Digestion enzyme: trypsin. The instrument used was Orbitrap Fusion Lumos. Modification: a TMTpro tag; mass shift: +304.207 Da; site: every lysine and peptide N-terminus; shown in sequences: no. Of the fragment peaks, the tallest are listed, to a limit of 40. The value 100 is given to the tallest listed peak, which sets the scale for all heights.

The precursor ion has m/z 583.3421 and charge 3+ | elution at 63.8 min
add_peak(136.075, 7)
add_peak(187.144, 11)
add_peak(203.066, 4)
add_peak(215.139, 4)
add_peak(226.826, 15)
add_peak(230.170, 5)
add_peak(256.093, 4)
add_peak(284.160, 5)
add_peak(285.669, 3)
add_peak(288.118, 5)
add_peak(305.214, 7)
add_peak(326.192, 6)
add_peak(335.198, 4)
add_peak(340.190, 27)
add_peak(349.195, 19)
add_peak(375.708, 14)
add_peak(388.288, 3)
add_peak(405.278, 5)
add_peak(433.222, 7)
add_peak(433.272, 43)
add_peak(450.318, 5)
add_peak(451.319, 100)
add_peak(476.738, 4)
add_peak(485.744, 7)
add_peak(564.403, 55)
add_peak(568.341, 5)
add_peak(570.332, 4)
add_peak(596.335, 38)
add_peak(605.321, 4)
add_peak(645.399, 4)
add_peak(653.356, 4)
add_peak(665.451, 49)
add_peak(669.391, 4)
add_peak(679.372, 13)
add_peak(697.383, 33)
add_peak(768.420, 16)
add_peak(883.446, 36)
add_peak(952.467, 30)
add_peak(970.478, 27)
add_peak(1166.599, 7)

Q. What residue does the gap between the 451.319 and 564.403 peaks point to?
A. The peaks are 113.084 apart, matching leucine or isoleucine (L/I) with residue mass 113.084.

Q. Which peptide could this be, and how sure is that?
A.
- QYTADSLTLK - 99%

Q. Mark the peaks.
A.
mz,ion
136.075,immonium Y
187.144,internal LT-CO
203.066,internal DS
215.139,internal LT
288.118,internal TAD
305.214,tag ion
405.278,a(1)+
433.272,b(1)+
451.319,y(1)+
564.403,y(2)+
568.341,a(2)+
596.335,b(2)+
665.451,y(3)+
669.391,a(3)+
679.372,b(3)-H2O+
697.383,b(3)+
768.420,b(4)+
883.446,b(5)+
952.467,b(6)-H2O+
970.478,b(6)+
1166.599,b(8)-H2O+